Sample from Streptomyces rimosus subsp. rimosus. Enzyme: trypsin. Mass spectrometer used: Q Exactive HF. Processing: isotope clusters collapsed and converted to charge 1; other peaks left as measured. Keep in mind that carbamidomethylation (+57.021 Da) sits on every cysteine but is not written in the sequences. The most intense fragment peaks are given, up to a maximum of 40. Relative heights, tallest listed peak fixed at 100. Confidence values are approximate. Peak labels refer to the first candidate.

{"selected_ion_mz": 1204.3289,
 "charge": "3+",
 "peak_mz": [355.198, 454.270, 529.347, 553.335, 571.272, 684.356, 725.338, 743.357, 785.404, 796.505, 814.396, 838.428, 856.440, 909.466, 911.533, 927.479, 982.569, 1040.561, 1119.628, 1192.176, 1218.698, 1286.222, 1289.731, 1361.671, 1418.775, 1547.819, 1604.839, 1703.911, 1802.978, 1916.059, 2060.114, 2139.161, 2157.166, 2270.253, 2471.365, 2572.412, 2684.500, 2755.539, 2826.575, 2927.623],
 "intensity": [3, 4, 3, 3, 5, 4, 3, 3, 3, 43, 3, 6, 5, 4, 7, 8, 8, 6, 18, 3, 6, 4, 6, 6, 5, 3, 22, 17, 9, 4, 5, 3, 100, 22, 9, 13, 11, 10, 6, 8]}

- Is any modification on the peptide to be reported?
  The answer is no.

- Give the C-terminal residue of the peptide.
  Arginine (R).

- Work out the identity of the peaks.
  529.347 (y5+); 796.505 (y8+ +PAV); 911.533 (y9+ +D); 982.569 (y10+ +A); 1119.628 (y11+ +H); 1218.698 (y12+ +V); 1289.731 (y13+ +A); 1418.775 (y14+ +E); 1547.819 (y15+ +E); 1604.839 (y16+ +G); 1703.911 (y17+ +V); 1802.978 (y18+ +V); 1916.059 (y19+ +L); 2060.114 (y21+ +GS); 2157.166 (y22+ +P); 2270.253 (y23+ +L); 1192.176 (y24++ +L); 1286.222 (y26++ +TS); 2684.500 (y27+ +L); 2755.539 (y28+ +A); 2826.575 (y29+ +A); 2927.623 (y30+ +T); 571.272 (b5+); 684.356 (b6+ +L); 785.404 (b7+ +T); 856.440 (b8+ +A); 927.479 (b9+ +A); 1040.561 (b10+ +L); 2139.161 (y22-H2O+); 838.428 (b8-H2O+); 909.466 (b9-H2O+); 355.198 (LPGS internal); 553.335 (PGSLVV internal)

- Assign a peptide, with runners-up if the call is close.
  LAEEQLTAALTSLLPGSLVVGEEAVHADPAVLGALR
Estimated confidence: secure